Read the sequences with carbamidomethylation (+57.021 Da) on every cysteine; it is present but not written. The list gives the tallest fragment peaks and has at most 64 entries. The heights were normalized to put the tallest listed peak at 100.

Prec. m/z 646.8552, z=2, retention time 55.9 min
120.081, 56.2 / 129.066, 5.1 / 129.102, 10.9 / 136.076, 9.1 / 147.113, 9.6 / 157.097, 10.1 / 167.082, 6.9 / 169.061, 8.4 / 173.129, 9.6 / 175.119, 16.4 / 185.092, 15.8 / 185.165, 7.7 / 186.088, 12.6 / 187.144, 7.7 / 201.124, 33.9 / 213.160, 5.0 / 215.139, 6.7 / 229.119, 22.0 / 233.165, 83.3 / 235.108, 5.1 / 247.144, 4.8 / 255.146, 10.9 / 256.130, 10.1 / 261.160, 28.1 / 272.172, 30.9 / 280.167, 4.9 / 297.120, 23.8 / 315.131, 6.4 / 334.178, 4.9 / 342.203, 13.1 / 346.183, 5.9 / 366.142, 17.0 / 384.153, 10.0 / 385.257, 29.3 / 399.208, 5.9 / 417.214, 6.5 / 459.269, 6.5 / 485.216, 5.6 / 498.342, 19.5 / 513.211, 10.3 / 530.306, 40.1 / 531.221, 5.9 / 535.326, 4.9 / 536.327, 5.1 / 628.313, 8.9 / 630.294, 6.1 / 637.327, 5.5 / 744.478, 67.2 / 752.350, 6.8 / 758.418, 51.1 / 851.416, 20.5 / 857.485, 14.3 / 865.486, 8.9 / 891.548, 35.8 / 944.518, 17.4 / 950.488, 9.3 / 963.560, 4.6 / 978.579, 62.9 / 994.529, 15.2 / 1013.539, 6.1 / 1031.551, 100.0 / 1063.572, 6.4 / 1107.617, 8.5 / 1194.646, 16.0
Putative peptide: EGQSFVFILPR
How sure: 99%
Next best: -
Chemical formula: C61H93N15O16; Monoisotopic mass: 1291.6925 Da; Precursor mass error: +2.6 ppm; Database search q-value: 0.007; Neutral mass: 1291.696 Da
Peak labels:
m/z 744.478: y6
m/z 978.579: y8
m/z 120.081: imm. F
m/z 891.548: y7
m/z 272.172: y2
m/z 385.257: y3
m/z 297.120: b3-H2O
m/z 498.342: y4
m/z 175.119: y1
m/z 255.146: y2-NH3
m/z 384.153: b4-H2O
m/z 169.061: b2-H2O
m/z 315.131: b3
m/z 630.294: b6-H2O
m/z 531.221: b5-H2O
m/z 334.178: internal-SFV

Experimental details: Proteins were proteolysed with trypsin. The mass spectrometer used for acquisition was Orbitrap Fusion Lumos.